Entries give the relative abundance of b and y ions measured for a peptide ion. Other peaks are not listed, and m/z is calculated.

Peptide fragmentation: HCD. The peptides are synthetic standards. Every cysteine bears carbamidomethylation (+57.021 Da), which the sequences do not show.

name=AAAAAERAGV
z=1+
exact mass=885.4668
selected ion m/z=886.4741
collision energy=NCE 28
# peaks
  143.081 [0.030] <b2>
  214.119 [0.140] <b3>
  246.145 [0.040] <y3>
  285.156 [0.300] <b4>
  356.193 [0.300] <b5>
  402.246 [1.000] <y4>
  485.235 [0.270] <b6>
  531.289 [0.090] <y5>
  602.326 [0.080] <y6>
  641.337 [0.970] <b7>
  673.363 [0.080] <y7>
  712.374 [0.260] <b8>
  744.400 [0.110] <y8>
  769.395 [0.130] <b9>
  815.437 [0.060] <y9>
END

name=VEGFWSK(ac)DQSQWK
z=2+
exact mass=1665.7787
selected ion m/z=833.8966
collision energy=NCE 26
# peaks
  147.113 [0.120] <y1>
  229.118 [0.300] <b2>
  286.140 [0.340] <b3>
  333.192 [0.260] <y2>
  433.208 [0.160] <b4>
  461.251 [0.060] <y3>
  548.283 [0.210] <y4>
  617.796 [0.220] <y9²⁺>
  619.287 [0.150] <b5>
  676.341 [0.200] <y5>
  691.330 [0.080] <y10²⁺>
  706.320 [0.040] <b6>
  719.841 [0.120] <y11²⁺>
  784.362 [0.050] <y12²⁺>
  791.368 [0.350] <y6>
  876.425 [0.040] <b7>
  961.474 [0.320] <y7>
  991.452 [0.040] <b8>
  1048.506 [1.000] <y8>
  1119.510 [0.020] <b9>
  1206.543 [0.010] <b10>
  1234.585 [0.760] <y9>
  1334.601 [0.030] <b11>
  1381.654 [0.070] <y10>
  1438.675 [0.290] <y11>
  1520.680 [0.010] <b12>
END

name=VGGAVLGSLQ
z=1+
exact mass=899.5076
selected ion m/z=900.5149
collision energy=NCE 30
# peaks
  147.076 [0.350] <y1>
  214.119 [0.070] <b3>
  260.160 [0.240] <y2>
  285.156 [1.000] <b4>
  347.193 [0.070] <y3>
  384.224 [0.640] <b5>
  404.214 [0.110] <y4>
  497.308 [0.310] <b6>
  517.298 [0.480] <y5>
  554.330 [0.120] <b7>
  616.366 [0.080] <y6>
  641.362 [0.140] <b8>
  754.446 [0.060] <b9>
END

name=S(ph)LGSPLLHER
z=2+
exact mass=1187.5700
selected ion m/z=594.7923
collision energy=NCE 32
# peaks
  175.119 [0.110] <y1>
  281.090 [0.080] <b2>
  304.162 [0.120] <y2>
  338.111 [0.060] <b3>
  382.724 [0.450] <y6²⁺>
  425.143 [0.020] <b4>
  426.240 [0.200] <y7²⁺>
  441.220 [0.260] <y3>
  454.751 [0.130] <y8²⁺>
  511.293 [0.030] <y9²⁺>
  554.305 [0.200] <y4>
  667.389 [0.120] <y5>
  764.441 [1.000] <y6>
  851.473 [0.510] <y7>
  908.495 [0.390] <y8>
  1021.579 [0.030] <y9>
END

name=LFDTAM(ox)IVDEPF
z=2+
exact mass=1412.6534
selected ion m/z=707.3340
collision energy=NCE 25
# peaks
  166.086 [0.050] <y1>
  263.139 [1.000] <y2>
  392.182 [0.020] <y3>
  507.209 [0.020] <y4>
  606.277 [0.030] <y5>
  695.307 [0.080] <b6>
  719.361 [0.030] <y6>
  808.391 [0.090] <b7>
  907.459 [0.070] <b8>
  1022.486 [0.050] <b9>
  1151.529 [0.120] <b10>
END

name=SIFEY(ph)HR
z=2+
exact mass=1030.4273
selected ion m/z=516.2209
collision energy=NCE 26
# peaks
  175.119 [0.080] <y1>
  201.123 [0.230] <b2>
  312.178 [0.050] <y2>
  342.629 [0.020] <y4²⁺>
  348.192 [0.040] <b3>
  416.163 [1.000] <y5²⁺>
  472.705 [0.080] <y6²⁺>
  555.208 [0.180] <y3>
  684.250 [0.250] <y4>
  831.319 [0.930] <y5>
  857.323 [0.010] <b6>
END